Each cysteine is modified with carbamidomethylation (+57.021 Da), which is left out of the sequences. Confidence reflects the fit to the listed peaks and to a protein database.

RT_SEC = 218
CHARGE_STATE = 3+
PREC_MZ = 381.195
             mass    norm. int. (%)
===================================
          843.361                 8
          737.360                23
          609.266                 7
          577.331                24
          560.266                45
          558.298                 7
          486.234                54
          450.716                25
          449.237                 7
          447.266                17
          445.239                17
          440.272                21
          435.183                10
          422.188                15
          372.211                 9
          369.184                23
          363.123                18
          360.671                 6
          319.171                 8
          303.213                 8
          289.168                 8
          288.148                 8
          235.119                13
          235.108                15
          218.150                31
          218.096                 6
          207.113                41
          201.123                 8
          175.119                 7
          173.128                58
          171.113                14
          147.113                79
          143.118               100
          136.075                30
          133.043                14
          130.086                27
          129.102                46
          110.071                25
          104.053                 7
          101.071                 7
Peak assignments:
147.113	y1
303.213	y2
440.272	y3
577.331	y4
289.168	y4++
737.360	y5
369.184	y5++
450.716	y6++
486.234	y7++
171.113	b2
129.102	y1-H2O
130.086	y1-NH3
360.671	y5-NH3++
143.118	a2
207.113	internal AY-CO
235.108	internal AY
110.071	H immonium
133.043	C(cam) immonium
136.075	Y immonium
Candidates, best first:
1. GLAYCHHRK 99%
Modified residues: only the fixed ones
Formula: C49H76N18O12S
Intensity explained: 65%
Bonds covered: 7 of 8
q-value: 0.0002

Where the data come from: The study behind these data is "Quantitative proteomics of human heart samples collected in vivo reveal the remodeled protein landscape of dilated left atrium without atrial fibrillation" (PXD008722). Derived from Homo sapiens. Experimental condition: material: right atrium biopsy; clinical group: mitral valve regurgitation; fraction: 6. Proteins were proteolysed with trypsin. Fragmentation by HCD; spectra measured on Q Exactive.